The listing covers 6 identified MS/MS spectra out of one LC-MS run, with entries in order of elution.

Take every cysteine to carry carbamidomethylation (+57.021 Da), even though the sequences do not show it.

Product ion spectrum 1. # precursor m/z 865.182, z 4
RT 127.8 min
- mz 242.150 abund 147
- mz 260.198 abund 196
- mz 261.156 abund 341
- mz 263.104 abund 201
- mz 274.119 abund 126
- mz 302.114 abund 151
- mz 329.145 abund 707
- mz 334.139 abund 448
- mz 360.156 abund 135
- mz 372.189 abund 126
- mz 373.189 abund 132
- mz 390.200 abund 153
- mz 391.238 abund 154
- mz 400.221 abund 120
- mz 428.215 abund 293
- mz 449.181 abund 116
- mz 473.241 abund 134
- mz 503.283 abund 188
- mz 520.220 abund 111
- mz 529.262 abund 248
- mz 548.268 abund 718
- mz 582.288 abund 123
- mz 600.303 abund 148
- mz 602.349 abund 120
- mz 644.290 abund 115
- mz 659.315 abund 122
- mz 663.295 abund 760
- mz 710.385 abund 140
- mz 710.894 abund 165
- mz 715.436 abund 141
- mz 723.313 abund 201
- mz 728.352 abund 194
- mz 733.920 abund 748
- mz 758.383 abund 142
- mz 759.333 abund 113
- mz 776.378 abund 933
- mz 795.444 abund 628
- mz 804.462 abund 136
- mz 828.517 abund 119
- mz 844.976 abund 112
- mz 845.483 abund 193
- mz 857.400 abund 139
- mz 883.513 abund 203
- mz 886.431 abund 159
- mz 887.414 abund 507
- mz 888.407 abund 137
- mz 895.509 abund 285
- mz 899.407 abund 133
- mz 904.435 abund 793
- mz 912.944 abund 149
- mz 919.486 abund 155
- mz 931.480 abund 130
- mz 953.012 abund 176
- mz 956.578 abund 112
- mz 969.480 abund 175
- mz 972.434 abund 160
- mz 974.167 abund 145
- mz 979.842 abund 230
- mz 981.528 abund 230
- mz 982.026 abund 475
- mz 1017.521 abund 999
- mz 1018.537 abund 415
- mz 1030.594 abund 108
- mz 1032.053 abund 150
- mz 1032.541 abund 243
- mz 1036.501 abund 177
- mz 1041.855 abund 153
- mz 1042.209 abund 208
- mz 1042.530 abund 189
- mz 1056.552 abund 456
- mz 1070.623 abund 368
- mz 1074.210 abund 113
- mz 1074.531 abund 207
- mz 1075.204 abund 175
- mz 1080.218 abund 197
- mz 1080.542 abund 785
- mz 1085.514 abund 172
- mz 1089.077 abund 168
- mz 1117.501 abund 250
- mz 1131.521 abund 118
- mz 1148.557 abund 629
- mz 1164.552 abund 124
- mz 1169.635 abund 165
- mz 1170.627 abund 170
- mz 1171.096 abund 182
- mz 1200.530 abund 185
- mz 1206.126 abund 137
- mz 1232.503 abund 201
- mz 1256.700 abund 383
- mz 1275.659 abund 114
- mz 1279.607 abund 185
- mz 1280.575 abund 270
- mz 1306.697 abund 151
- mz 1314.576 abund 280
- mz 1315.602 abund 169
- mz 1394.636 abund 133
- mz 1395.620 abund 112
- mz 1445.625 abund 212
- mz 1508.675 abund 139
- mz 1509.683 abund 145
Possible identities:
* AFDWFLEHAYNTGDTVGILHIHDLSNVMIK with an M+1 precursor (confident)
Labelled peaks: y20-NH3 2+ 1080.542 | y14 2+ 795.444 | y18 2+ isotope 982.026 | y9 1056.552 | b3 334.139 | y16 2+ 895.509 | b10 1280.575 | b9 1117.501 | y26 3+ 979.842 | y18 2+ 981.528 | y28 3+ 1080.218 | y2 260.198 | y15 2+ isotope 845.483 | y17 2+ 953.012 | y21 2+ 1170.627 | y20 2+ 1089.077 | y12 2+ isotope 710.894 | y10 1169.635 | y8 919.486 | y3 391.238 | int. FLE 390.200 | y27 3+ 1041.855 | y11 1306.697 | y19 2+ 1032.053 | y12 2+ 710.385 | y22 2+ 1206.126 | y7 804.462 | b11 1394.636 | int. FDW 449.181 | y15 2+ 844.976 | b4 520.220

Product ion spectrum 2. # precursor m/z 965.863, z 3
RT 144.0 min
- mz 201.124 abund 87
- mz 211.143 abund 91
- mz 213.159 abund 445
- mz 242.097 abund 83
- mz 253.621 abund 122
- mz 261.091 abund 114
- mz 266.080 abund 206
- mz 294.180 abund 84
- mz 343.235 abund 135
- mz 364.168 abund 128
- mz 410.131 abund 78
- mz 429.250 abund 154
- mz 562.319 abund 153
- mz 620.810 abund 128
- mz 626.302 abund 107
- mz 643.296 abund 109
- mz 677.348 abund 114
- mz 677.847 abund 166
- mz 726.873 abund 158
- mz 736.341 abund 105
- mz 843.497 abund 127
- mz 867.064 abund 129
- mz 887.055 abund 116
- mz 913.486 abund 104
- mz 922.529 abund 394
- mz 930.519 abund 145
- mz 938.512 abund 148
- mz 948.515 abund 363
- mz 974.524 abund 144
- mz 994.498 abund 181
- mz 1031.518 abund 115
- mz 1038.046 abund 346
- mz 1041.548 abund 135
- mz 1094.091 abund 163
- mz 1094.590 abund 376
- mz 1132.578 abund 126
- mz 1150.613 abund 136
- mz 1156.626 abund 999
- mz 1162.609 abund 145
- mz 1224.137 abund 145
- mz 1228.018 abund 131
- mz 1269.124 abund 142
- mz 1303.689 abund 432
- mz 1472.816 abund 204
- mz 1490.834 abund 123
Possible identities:
* VLFSFIGEVEDLKLFPESPAITVQSK with an M+2 precursor (fairly confident)
Labelled peaks: y11 1156.626 | b2 213.159 | y12 1303.689 | y20 2+ isotope 1094.590 | y20 2+ 1094.091 | b4-H2O 429.250 | y5 562.319 | y22 2+ 1224.137 | y9 930.519 | b9-H2O 974.524 | y21 2+ 1150.613 | y10-H2O 1041.548 | y8 843.497 | y9-NH3 913.486

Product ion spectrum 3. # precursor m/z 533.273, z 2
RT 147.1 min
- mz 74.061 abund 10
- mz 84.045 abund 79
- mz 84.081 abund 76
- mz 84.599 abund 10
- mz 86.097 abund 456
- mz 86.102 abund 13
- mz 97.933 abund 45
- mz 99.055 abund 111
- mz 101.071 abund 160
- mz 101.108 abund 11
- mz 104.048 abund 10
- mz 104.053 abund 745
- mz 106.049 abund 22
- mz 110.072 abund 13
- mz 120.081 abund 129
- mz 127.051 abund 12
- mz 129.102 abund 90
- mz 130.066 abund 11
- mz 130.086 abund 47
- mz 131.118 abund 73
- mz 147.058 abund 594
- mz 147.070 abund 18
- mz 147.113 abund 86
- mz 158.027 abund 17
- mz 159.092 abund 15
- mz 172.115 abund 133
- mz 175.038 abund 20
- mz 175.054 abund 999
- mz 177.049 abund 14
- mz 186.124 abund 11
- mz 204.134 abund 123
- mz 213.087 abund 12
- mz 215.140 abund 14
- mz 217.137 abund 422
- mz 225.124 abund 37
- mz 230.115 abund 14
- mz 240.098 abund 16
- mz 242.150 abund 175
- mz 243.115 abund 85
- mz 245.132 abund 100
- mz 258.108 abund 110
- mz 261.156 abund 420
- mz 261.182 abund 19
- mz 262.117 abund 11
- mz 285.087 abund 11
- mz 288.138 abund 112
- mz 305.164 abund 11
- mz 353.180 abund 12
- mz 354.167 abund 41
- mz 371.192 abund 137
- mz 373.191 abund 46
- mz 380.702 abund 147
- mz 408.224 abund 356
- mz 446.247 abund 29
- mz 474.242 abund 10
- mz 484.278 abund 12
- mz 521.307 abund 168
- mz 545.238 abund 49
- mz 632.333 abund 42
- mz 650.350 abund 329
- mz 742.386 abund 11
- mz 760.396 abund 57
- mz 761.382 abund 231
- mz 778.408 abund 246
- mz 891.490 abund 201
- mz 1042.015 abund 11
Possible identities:
* (carb)-MLQELFGGK (fairly confident)
Labelled peaks: b1 175.054 | imm. M 104.053 | a1 147.058 | imm. L/I 86.097 | y3 261.156 | y4 408.224 | y6 650.350 | y7 778.408 | y7-NH3 761.382 | y8 891.490 | int. LQ 242.150 | y5 521.307 | imm. Q 101.071 | y7-H2O 2+ 380.702 | int. LQE 371.192 | imm. F 120.081 | y2 204.134 | b2 288.138 | int. QE 258.108 | y1-H2O 129.102 | y1 147.113 | imm. E-H2O 84.045 | imm. K-NH3 84.081 | y7-H2O 760.396 | b4 545.238 | y1-NH3 130.086 | y8 2+ 446.247 | int. QE-H2O 240.098 | int. QE-CO 230.115 | int. LQE-H2O 353.180 | int. LQEL 484.278 | int. FGG 262.117 | y2-H2O 186.124 | imm. K 101.108

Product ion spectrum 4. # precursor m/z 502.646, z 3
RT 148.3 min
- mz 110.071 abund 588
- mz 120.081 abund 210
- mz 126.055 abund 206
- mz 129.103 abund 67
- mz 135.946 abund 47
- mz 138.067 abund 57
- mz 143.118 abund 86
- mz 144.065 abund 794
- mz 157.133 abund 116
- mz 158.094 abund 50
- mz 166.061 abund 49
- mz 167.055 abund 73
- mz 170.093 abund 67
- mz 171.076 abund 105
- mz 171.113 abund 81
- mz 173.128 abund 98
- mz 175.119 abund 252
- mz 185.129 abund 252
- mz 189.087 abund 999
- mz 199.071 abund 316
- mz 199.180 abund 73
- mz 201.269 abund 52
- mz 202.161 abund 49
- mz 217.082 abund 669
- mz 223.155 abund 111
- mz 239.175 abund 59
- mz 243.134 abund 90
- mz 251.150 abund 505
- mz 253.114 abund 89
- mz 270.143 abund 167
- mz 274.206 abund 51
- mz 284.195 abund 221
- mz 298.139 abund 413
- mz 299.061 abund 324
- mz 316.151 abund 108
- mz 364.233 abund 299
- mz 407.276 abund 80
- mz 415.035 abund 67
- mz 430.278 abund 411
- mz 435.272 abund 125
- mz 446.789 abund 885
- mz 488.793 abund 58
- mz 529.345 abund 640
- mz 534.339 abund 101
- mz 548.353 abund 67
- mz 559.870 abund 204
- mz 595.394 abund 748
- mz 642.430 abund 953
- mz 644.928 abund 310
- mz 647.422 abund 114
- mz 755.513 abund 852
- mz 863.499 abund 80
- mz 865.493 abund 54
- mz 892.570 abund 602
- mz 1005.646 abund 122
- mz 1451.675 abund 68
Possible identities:
* DTVAILHLLVALAR with an M+1 precursor (confident)
Labelled peaks: a2 189.087 | y6 642.430 | y8 2+ 446.789 | y7 755.513 | y11 2+ 595.394 | b2 217.082 | y5 529.345 | y8 892.570 | imm. H 110.071 | int. LH 251.150 | b3-H2O 298.139 | y4 430.278 | b2-H2O 199.071 | y12 2+ 644.928 | int. ILH 364.233 | y1 175.119 | int. AI 185.129 | int. VAI 284.195 | y10 2+ 559.870 | int. AILH 435.272 | y9 1005.646 | int. AI-CO 157.133 | int. LH-CO 223.155 | b3 316.151 | int. VA-CO 143.118 | int. VA 171.113 | b8 863.499 | b9 2+ 488.793 | y1-NH3 158.094

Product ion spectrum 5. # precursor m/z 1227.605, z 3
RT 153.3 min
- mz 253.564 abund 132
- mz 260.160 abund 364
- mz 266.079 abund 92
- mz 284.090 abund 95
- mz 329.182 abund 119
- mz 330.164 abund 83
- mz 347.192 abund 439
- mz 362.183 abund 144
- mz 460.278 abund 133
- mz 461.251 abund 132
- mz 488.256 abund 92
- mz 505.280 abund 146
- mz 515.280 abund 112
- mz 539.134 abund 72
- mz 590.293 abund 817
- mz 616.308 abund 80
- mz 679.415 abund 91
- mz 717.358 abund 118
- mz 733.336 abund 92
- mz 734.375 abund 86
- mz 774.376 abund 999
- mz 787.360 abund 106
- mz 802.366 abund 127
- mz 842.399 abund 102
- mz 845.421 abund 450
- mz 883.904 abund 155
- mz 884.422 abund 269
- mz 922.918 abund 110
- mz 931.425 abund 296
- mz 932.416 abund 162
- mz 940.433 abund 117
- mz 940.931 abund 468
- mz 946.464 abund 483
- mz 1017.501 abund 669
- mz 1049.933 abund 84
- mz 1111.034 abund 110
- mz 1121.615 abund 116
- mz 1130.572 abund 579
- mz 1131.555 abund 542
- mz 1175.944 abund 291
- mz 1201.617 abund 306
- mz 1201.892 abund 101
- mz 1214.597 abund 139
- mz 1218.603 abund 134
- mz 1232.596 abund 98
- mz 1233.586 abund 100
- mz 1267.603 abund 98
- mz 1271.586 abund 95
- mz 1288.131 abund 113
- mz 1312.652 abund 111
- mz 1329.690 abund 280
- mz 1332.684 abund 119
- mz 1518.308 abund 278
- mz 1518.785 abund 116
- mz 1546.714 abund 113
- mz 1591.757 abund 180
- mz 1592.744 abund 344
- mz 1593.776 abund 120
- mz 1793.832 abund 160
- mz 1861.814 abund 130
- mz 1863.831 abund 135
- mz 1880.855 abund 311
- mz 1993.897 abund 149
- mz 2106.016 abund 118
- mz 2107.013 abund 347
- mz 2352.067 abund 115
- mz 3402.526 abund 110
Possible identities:
* EMAAIETEKFSNMVNAIGAETIQAIATAGPDMQVK with an M+1 precursor (fairly confident)
Labelled peaks: y7 774.376 | y10 1017.501 | y11 1130.572 | y9 946.464 | b17 2+ isotope 940.931 | y8 845.421 | y12 1201.617 | y13 1329.690 | b16 2+ 883.904 | y4 505.280 | y6 717.358 | b17 2+ 940.433 | y13-NH3 1312.652 | y4-NH3 488.256

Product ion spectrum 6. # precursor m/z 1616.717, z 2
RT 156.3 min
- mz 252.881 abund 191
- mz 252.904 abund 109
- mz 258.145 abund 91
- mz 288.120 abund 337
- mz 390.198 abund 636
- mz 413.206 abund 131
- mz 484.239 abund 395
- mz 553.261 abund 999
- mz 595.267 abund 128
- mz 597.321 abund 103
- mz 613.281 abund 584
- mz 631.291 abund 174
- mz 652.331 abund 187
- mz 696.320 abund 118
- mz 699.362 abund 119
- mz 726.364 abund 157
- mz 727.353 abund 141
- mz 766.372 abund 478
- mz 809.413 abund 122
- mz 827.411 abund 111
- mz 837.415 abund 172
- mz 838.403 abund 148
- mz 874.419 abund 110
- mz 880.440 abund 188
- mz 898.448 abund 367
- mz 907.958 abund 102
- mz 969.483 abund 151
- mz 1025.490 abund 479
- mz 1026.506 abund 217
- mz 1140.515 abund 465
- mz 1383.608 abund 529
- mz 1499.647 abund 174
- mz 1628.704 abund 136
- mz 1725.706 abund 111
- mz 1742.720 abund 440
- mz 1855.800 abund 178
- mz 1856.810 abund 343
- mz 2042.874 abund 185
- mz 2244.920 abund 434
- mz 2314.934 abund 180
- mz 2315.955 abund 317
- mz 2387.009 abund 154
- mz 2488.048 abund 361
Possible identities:
* ETISEALTAASDWLDEDGWDSTANVYNEK with an M+2 precursor (fairly confident)
Labelled peaks: y4 553.261 | y3 390.198 | b6-H2O 613.281 | y12 1383.608 | y9 1025.490 | y6 766.372 | y10 1140.515 | y15 1742.720 | b9-H2O 898.448 | y16 isotope 1856.810 | int. SEA 288.120 | y5 652.331 | y16 1855.800 | b6 631.291 | y7 837.415 | b7-H2O 726.364 | b10-H2O 969.483 | b4-H2O 413.206 | b8-H2O 827.411 | y15-NH3 1725.706 | y2-H2O 258.145

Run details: Sample organism: Nematostella vectensis. Protein digestion was performed with trypsin. The peptide ions were fragmented by HCD; the mass spectrometer was Q Exactive.